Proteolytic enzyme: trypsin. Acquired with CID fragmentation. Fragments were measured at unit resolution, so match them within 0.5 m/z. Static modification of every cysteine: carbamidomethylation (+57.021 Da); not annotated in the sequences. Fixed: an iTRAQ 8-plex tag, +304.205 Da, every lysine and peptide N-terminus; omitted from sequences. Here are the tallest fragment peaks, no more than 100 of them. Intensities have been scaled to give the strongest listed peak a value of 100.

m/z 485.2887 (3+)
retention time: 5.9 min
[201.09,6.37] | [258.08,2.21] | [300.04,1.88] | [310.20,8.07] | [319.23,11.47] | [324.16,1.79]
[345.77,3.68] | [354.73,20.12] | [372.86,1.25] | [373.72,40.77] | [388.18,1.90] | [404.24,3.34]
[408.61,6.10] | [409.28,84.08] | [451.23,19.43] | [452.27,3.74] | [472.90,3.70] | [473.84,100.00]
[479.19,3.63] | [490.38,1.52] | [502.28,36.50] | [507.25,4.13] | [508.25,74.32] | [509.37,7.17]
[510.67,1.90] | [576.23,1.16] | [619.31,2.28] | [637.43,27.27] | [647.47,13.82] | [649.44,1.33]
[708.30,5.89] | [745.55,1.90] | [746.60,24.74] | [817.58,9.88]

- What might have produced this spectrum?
  EAAAVAEGK
How sure: 99%
Also possible: none

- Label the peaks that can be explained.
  [(473.84, "b7++"), (409.28, "b6++"), (508.25, "y2"), (373.72, "b5++"), (502.28, "b8++"), (637.43, "y3"), (746.60, "b5"), (354.73, "y4++"), (451.23, "y1"), (647.47, "b4"), (319.23, "y3++"), (817.58, "b6"), (509.37, "y2 isotope"), (708.30, "y4"), (452.27, "y1 isotope"), (345.77, "y4-H2O++"), (404.24, "y5++")]

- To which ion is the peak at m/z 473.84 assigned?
  You are looking at b7++ at m/z 473.84, which corresponds to the first 7 residues (EAAAVAE), charge 2+.

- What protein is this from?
  Large ribosomal subunit protein eL8A (RPL8A, P17076), residues 112 to 120.

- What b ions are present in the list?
  b4, b5, b6, b7 and b8.